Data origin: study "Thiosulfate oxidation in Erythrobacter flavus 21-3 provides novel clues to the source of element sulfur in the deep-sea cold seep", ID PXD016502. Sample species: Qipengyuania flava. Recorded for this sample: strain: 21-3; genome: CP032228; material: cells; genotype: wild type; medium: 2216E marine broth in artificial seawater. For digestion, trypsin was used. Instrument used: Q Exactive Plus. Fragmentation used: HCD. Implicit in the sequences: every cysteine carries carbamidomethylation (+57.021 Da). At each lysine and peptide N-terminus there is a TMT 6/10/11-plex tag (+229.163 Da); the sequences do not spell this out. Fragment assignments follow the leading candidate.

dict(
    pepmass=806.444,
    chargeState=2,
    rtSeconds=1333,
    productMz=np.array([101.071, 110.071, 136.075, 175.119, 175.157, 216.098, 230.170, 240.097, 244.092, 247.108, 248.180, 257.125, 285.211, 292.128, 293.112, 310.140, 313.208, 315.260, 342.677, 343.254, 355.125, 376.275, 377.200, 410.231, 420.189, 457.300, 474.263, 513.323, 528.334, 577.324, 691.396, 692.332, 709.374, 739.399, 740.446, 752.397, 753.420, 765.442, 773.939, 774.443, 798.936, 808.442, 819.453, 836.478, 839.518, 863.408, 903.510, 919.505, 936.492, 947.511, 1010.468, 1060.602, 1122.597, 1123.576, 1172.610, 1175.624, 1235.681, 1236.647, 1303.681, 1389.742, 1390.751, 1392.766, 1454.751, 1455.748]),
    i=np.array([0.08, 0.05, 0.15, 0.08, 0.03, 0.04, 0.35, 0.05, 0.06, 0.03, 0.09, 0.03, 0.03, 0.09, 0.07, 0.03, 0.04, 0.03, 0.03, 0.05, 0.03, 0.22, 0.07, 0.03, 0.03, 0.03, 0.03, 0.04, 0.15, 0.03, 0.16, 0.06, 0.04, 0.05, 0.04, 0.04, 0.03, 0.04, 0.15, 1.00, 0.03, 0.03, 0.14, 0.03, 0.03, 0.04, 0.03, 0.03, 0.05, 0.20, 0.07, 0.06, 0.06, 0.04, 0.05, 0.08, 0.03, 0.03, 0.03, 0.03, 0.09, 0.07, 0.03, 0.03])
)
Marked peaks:
mz,ion
376.275,y1 +K
709.374,y3 +W(diox)D
808.442,y4 +V
936.492,y5 +Q
1122.597,y7 +SV
1235.681,y8 +L
377.200,b1 +M(ox)
577.324,b3 +LS
903.510,b6 +VQV
692.332,y3-NH3
513.323,b3-CH4SO
740.446,b5-CH4SO
839.518,b6-CH4SO
1172.610,b8-CH4SO
774.443,p-CH4SO^2
101.071,imm(Q)
230.170,tag ion
What it could be: {"M(ox)LSVQVW(diox)DK": 0.40}
Observed mass: 1610.873 Da